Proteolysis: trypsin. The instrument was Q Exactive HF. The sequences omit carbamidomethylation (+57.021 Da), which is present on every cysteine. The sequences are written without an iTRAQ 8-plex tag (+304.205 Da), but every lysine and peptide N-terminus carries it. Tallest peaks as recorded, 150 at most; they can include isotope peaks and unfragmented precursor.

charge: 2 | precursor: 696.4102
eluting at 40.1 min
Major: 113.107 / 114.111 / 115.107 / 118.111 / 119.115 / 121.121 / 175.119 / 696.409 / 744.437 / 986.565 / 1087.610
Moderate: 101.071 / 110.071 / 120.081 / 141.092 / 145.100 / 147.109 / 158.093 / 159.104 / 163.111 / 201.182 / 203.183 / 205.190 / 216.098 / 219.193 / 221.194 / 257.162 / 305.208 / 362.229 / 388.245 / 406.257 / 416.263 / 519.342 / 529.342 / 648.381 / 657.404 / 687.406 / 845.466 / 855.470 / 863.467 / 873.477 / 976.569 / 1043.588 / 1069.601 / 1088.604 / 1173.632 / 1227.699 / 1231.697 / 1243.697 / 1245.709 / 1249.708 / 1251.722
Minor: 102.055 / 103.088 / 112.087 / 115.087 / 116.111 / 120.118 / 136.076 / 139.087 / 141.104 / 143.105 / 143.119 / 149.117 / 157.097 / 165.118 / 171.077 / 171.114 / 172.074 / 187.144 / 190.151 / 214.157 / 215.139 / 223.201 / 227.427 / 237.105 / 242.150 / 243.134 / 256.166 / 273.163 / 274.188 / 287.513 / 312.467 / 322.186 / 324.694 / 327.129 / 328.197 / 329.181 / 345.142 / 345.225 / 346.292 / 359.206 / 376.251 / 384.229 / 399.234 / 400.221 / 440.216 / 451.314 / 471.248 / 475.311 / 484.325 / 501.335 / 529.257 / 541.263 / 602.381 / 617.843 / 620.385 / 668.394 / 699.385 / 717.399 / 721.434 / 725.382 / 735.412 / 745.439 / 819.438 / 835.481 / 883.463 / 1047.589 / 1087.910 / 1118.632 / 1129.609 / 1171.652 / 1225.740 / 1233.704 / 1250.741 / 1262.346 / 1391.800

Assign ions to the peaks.
175.119: y1, 274.188: y2, 345.225: y3, 416.263: y4, 529.342: y5, 657.404: y6, 744.437: y7, 873.477: y8, 986.565: y9, 406.257: b1, 519.342: b2, 648.381: b3, 735.412: b4, 863.467: b5, 976.569: b6, 1047.589: b7, 1118.632: b8, 158.093: y1-NH3, 257.162: y2-NH3, 328.197: y3-NH3, 399.234: y4-NH3, 855.470: y8-H2O, 501.335: b2-H2O, 717.399: b4-H2O, 845.466: b5-H2O, 620.385: a3, 835.481: a5, 687.406: prec-H2O 2+, 696.409: prec 2+, 242.150: internal AAV, 256.166: internal LAA, 327.129: internal ESQ-H2O, 329.181: internal SQL, 345.142: internal ESQ, 400.221: internal SQLA, 101.071: immonium Q, 102.055: immonium E, 112.087: immonium R-NH3, 113.107: reporter ion, 114.111: reporter ion, 115.107: reporter ion, 116.111: reporter ion, 118.111: reporter ion, 119.115: reporter ion, 120.118: reporter ion, 121.121: reporter ion, 745.439: y7 isotope

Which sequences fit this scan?
TLESQLAAVR [very strong, 99%]